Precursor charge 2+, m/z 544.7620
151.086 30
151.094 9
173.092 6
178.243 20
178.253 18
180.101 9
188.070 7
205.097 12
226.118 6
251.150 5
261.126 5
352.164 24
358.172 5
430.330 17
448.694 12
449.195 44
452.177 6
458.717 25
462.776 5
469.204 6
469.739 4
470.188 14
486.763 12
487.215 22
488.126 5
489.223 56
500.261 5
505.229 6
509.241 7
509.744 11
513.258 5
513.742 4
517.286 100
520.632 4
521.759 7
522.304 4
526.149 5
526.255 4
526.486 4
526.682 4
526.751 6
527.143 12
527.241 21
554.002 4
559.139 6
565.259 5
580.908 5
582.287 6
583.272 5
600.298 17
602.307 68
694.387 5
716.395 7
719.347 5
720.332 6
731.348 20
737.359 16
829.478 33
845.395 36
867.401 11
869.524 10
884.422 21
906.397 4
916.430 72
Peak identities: b2 = 173.092, y1 = 205.097, b3-H2O = 226.118, int IH = 251.150, y2 = 352.164, b4 = 358.172, y7^2 = 458.717, b5-H2O = 469.204, b5-NH3 = 470.188, b5 = 487.215, y3 = 489.223, y8^2 = 509.241, b6-H2O = 582.287, b6-NH3 = 583.272, b6 = 600.298, y4 = 602.307, b7-H2O = 719.347, b7-NH3 = 720.332, y5 = 731.348, b7 = 737.359, y6 = 845.395, b8-NH3 = 867.401, b8 = 884.422, y7 = 916.430
Hits:
* ATANEIHFW (99%)
Mods: none | Formula: C51H69N13O14 | Matched intensity: 49% | From protein: Activating molecule in BECN1-regulated autophagy protein 1 (AMBRA1, Q9C0C7) | Location: 155-163 | Taxon: Homo sapiens | Precursor neutral mass: 1087.509 Da | Residues whose order the peaks leave open: none

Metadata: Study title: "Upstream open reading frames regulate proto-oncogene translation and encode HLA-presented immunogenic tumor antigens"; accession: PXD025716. The origin of the sample is Homo sapiens. Recorded for this sample: material: CD34-enriched hematopoietic progenitor cells from mobilized blood; clinical group: benign (no hematological malignancy); extract: HLA class I peptides (W6/32 immunoaffinity); method: nano-LC-MS/MS, Orbitrap Fusion Lumos, CID, positive. No protease digestion was performed before the peptides were measured. Fragmentation by CID.